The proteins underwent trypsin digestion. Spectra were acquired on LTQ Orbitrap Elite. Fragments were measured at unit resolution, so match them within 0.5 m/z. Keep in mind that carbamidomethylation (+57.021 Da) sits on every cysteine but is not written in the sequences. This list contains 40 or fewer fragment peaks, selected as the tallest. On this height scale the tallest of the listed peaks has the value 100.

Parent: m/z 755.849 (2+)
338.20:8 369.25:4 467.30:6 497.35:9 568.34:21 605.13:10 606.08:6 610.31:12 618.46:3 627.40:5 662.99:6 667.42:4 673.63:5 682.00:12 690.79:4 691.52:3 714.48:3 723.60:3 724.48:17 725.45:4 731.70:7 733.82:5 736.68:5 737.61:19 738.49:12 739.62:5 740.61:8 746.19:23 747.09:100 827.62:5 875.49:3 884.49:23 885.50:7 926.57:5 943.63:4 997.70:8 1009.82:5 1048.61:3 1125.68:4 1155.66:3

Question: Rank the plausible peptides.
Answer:
1. QEQQLCGVTEYR (99%)

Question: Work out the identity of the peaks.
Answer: y2+ (338.20), y3+ (467.30), y4+ (568.34), y5+ (667.42), y6+ (724.48), y7+ (884.49), y8+ (997.70), y9+ (1125.68), b5+ (627.40), b8+ (943.63), b3-NH3+ (369.25), b4-NH3+ (497.35), b5-NH3+ (610.31), b8-NH3+ (926.57), b10-H2O+ (1155.66), parent-H2O++ (747.09), y6+ isotope (725.45), y7+ isotope (885.50)

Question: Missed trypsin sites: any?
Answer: It has none.